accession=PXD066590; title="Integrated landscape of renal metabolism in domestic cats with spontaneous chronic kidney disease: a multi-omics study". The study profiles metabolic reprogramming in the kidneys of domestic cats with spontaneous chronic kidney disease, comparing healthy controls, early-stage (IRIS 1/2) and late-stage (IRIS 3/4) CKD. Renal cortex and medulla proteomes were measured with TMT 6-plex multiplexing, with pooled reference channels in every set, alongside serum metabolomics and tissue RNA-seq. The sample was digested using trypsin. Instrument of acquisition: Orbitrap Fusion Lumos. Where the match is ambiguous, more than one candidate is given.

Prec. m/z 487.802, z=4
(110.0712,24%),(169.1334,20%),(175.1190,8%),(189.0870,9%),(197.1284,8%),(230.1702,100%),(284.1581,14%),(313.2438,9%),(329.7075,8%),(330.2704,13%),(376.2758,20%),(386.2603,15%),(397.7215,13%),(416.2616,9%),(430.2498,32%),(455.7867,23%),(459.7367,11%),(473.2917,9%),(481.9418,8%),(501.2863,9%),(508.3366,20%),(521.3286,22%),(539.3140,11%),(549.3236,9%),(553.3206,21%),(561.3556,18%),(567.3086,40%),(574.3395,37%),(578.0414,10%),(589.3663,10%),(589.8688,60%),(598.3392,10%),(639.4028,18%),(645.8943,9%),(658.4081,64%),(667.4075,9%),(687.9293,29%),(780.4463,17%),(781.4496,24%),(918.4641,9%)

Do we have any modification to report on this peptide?
Yes, namely a TMT 6/10/11-plex tag on K3, a TMT 6/10/11-plex tag on K7 and a TMT 6/10/11-plex tag on K11.

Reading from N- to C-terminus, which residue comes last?
Lysine, written K.

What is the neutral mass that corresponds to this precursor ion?
The value is 1947.179 Da, the product of (m/z − 1.00728) and 4.

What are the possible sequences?
TDK[+229.1629]PVYK[+229.1629]PGQK[+229.1629], probability 0.99

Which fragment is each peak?
230.1702 tag ion | 658.4081 y(4) | 589.8688 y(6)++ | 574.3395 b(3) | 687.9293 y(8)++ | 376.2758 y(1) | 508.3366 y(5)++ | 639.4028 y(7)++ | 561.3556 y(3) | 578.0414 y(9)+++ | 189.0870 a(2) | 645.8943 b(7)++ | 329.7075 y(4)++

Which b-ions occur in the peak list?
b3 and b7.